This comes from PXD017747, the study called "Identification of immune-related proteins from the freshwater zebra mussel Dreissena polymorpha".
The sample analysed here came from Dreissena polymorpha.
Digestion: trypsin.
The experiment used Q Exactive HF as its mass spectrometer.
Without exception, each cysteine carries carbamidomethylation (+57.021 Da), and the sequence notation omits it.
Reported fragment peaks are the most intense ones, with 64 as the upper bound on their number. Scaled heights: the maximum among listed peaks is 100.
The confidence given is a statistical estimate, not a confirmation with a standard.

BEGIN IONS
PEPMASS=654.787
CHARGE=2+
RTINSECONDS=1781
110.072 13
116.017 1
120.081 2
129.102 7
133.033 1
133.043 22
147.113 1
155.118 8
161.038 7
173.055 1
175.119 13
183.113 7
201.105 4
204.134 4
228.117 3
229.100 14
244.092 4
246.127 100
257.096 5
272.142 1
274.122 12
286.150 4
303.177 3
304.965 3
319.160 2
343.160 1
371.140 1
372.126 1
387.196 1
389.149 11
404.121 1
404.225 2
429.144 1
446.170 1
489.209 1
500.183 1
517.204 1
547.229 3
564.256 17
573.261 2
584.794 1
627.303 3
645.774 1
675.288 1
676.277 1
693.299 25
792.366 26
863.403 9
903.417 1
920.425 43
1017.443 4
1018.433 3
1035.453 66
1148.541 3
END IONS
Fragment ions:
m/z 133.043: a1
m/z 173.055: internal-DG
m/z 175.119: y1
m/z 244.092: internal-DGA
m/z 246.127: a2
m/z 274.122: b2
m/z 286.150: y2-NH3
m/z 303.177: y2
m/z 343.160: internal-DGAV
m/z 371.140: b3-H2O
m/z 387.196: y3-NH3
m/z 389.149: b3
m/z 404.225: y3
m/z 446.170: b4
m/z 489.209: a5
m/z 517.204: b5
m/z 547.229: y4-NH3
m/z 564.256: y4
m/z 675.288: y5-H2O
m/z 676.277: y5-NH3
m/z 693.299: y5
m/z 792.366: y6
m/z 863.403: y7
m/z 920.425: y8
m/z 1017.443: y9-H2O
m/z 1018.433: y9-NH3
m/z 1035.453: y9
m/z 1148.541: y10
Top hit: CLDGAVECTQR
Confidence in the match: 0.99
Calculated mass: 1307.5598 Da
Intensity explained: 80%
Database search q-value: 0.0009
From protein: Sushi, von Willebrand factor type A, EGF and pentraxin domain-containing protein 1 (DPMN_153624, A0A9D4J685)
Location: 1205-1215
Taxon: Dreissena polymorpha
Precursor neutral mass: 1307.559 Da
Order taken from the database: none